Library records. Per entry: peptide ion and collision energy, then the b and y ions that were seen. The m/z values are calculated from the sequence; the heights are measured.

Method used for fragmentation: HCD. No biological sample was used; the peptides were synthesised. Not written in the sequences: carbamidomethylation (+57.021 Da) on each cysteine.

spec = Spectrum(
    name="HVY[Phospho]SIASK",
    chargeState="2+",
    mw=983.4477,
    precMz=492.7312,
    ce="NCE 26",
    mz=np.array([147.113, 234.145, 237.135, 305.182, 424.202, 480.164, 567.196, 680.280, 748.328, 751.317, 838.349, 847.396]),
    y=np.array([60.0, 78.0, 45.0, 31.0, 6.0, 8.0, 7.0, 40.0, 74.0, 100.0, 39.0, 71.0]),
    assignment=["y1", "y2", "b2", "y3", "y7++", "b3", "b4", "b5", "y6", "b6", "b7", "y7"]
)

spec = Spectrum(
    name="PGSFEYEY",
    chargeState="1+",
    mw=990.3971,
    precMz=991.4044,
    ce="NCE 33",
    mz=np.array([155.081, 182.081, 242.114, 311.124, 389.182, 474.187, 518.225, 681.288, 810.330]),
    y=np.array([34.0, 2.0, 98.0, 5.0, 46.0, 6.0, 100.0, 34.0, 23.0]),
    assignment=["b2", "y1", "b3", "y2", "b4", "y3", "b5", "b6", "b7"]
)

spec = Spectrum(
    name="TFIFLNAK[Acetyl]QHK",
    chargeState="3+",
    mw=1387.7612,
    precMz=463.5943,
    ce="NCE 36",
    mz=np.array([147.113, 249.123, 284.172, 327.190, 362.207, 384.212, 412.230, 440.754, 514.288, 570.830, 582.336, 653.373, 767.416, 880.500, 1027.568]),
    y=np.array([39.0, 63.0, 56.0, 5.0, 11.0, 20.0, 21.0, 21.0, 23.0, 5.0, 39.0, 42.0, 100.0, 63.0, 25.0]),
    assignment=["y1", "b2", "y2", "y5++", "b3", "y6++", "y3", "y7++", "y8++", "y9++", "y4", "y5", "y6", "y7", "y8"]
)

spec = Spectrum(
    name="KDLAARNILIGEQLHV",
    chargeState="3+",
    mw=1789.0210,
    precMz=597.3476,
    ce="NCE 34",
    mz=np.array([118.086, 244.129, 255.145, 328.198, 357.213, 368.229, 385.219, 441.761, 496.288, 498.303, 554.846, 583.356, 625.330, 647.878, 681.896, 682.352, 711.907, 717.415, 768.449, 769.432, 773.957, 795.436, 831.470, 882.516, 908.520, 995.600, 1108.684, 1294.748]),
    y=np.array([6.0, 12.0, 100.0, 4.0, 8.0, 12.0, 8.0, 24.0, 6.0, 28.0, 18.0, 5.0, 3.0, 15.0, 7.0, 40.0, 22.0, 19.0, 10.0, 6.0, 37.0, 27.0, 52.0, 12.0, 7.0, 15.0, 8.0, 8.0]),
    assignment=["y1", "b2", "y2", "b6++", "b3", "y3", "b7++", "b8++", "y4", "b9++", "b10++", "b11++", "y5", "b12++", "y12++", "y6", "b13++", "y13++", "b14++", "b7", "y14++", "y7", "y15++", "b8", "y8", "b9", "b10", "b12"]
)

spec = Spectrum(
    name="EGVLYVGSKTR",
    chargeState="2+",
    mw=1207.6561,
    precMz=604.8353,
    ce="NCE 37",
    mz=np.array([175.119, 187.071, 274.661, 276.167, 286.140, 324.195, 399.224, 404.262, 405.727, 462.269, 491.294, 540.314, 548.315, 562.287, 647.383, 810.447, 923.531, 1022.599, 1079.621]),
    y=np.array([13.0, 51.0, 2.0, 6.0, 50.0, 7.0, 5.0, 4.0, 8.0, 8.0, 9.0, 1.0, 90.0, 2.0, 90.0, 100.0, 47.0, 2.0, 1.0]),
    assignment=["y1", "b2", "y5++", "y2", "b3", "y6++", "b4", "y3", "y7++", "y8++", "y4", "y10++", "y5", "b5", "y6", "y7", "y8", "y9", "y10"]
)

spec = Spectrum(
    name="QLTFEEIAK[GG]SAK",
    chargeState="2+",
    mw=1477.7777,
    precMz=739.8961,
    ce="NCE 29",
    mz=np.array([147.113, 218.150, 242.150, 305.182, 343.198, 495.267, 547.320, 568.801, 618.357, 748.351, 860.484, 932.472, 989.526, 1136.595, 1237.642, 1350.726]),
    y=np.array([19.0, 9.0, 49.0, 37.0, 25.0, 4.0, 39.0, 11.0, 82.0, 5.0, 82.0, 5.0, 87.0, 68.0, 100.0, 7.0]),
    assignment=["y1", "y2", "b2", "y3", "b3", "y8++", "y4", "y9++", "y5", "b6", "y7", "b8", "y8", "y9", "y10", "y11"]
)

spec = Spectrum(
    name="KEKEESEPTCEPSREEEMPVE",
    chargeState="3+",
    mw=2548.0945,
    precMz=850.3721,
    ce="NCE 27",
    mz=np.array([148.060, 247.129, 344.182, 475.222, 479.230, 529.754, 609.769, 644.325, 674.290, 844.383, 845.358, 860.400, 973.426, 1037.947, 1103.467, 1201.528, 1202.536]),
    y=np.array([10.0, 4.0, 46.0, 4.0, 1.0, 1.0, 1.0, 1.0, 5.0, 4.0, 1.0, 6.0, 2.0, 29.0, 100.0, 8.0, 6.0]),
    assignment=["y1", "y2", "y3", "y4", "b8++", "b9++", "b10++", "b5", "b11++", "b14++", "y14++", "b7", "b16++", "b17++", "b18++", "b20++", "y10"]
)

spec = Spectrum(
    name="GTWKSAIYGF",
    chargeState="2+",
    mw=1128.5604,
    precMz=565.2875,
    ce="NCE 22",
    mz=np.array([159.076, 166.086, 223.108, 345.156, 386.171, 454.237, 473.251, 482.748, 486.253, 499.255, 631.320, 657.324, 744.404, 785.419, 907.467, 964.489, 971.499]),
    y=np.array([11.0, 81.0, 100.0, 4.0, 47.0, 4.0, 4.0, 11.0, 16.0, 7.0, 9.0, 5.0, 79.0, 10.0, 87.0, 64.0, 22.0]),
    assignment=["b2", "y1", "y2", "b3", "y3", "b8++", "b4", "b9++", "y8++", "y4", "b6", "y6", "b7", "y7", "b8", "b9", "y8"]
)

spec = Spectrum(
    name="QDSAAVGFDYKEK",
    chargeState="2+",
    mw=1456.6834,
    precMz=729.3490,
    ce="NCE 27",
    mz=np.array([147.113, 244.093, 276.155, 331.125, 402.162, 404.250, 473.199, 493.253, 528.772, 564.290, 567.314, 572.267, 607.806, 656.296, 665.320, 682.341, 829.409, 886.430, 891.384, 985.499, 1056.536, 1127.573, 1214.605, 1329.632]),
    y=np.array([7.0, 18.0, 6.0, 7.0, 8.0, 6.0, 11.0, 2.0, 2.0, 2.0, 16.0, 9.0, 15.0, 2.0, 7.0, 13.0, 10.0, 100.0, 2.0, 40.0, 31.0, 13.0, 22.0, 4.0]),
    assignment=["y1", "b2", "y2", "b3", "b4", "y3", "b5", "y8++", "y9++", "y10++", "y4", "b6", "y11++", "b12++", "y12++", "y5", "y6", "y7", "b9", "y8", "y9", "y10", "y11", "y12"]
)

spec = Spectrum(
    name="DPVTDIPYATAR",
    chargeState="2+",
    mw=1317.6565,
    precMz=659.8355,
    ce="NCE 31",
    mz=np.array([175.119, 213.087, 246.156, 312.155, 339.682, 413.203, 418.241, 528.230, 581.304, 602.322, 641.314, 678.357, 791.441, 906.468, 972.467, 1007.516, 1106.584]),
    y=np.array([16.0, 33.0, 3.0, 40.0, 3.0, 22.0, 3.0, 39.0, 4.0, 1.0, 17.0, 100.0, 24.0, 20.0, 1.0, 41.0, 7.0]),
    assignment=["y1", "b2", "y2", "b3", "y6++", "b4", "y4", "b5", "y5", "y11++", "b6", "y6", "y7", "y8", "b9", "y9", "y10"]
)

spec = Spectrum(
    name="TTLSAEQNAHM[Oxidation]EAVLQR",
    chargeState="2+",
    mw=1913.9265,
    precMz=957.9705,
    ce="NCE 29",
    mz=np.array([175.119, 203.103, 303.178, 316.187, 403.219, 416.262, 474.256, 515.330, 586.367, 592.796, 603.298, 656.825, 715.410, 721.346, 731.357, 756.865, 800.381, 845.400, 856.923, 862.445, 907.447, 916.437, 999.504, 1053.496, 1070.541, 1184.584, 1200.531, 1312.643, 1329.574, 1400.611, 1441.685, 1499.679, 1512.722, 1599.754, 1612.764, 1740.822]),
    y=np.array([54.4, 26.5, 47.1, 5.9, 17.7, 100.0, 11.8, 38.2, 50.0, 8.8, 19.1, 17.7, 45.6, 23.5, 13.2, 26.5, 63.2, 14.7, 55.9, 51.5, 11.8, 26.5, 77.9, 32.3, 42.7, 48.5, 13.2, 39.7, 13.2, 16.2, 32.3, 17.7, 17.7, 16.2, 7.4, 8.8]),
    assignment=["y1", "b2", "y2", "b3", "b4", "y3", "b5", "y4", "y5", "y10++", "b6", "y11++", "y6", "y12++", "b7", "y13++", "y14++", "b8", "y15++", "y7", "y16++", "b9", "y8", "b10", "y9", "y10", "b11", "y11", "b12", "b13", "y12", "b14", "y13", "y14", "b15", "b16"]
)

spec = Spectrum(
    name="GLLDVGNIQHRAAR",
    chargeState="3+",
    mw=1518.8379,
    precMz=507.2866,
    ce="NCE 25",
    mz=np.array([171.113, 284.197, 369.710, 399.224, 426.252, 483.273, 498.292, 511.784, 561.318, 618.831, 675.373]),
    y=np.array([15.0, 6.0, 2.0, 5.0, 1.0, 4.0, 3.0, 54.0, 42.0, 100.0, 76.0]),
    assignment=["b2", "b3", "y6++", "b4", "y7++", "y8++", "b5", "y9++", "y10++", "y11++", "y12++"]
)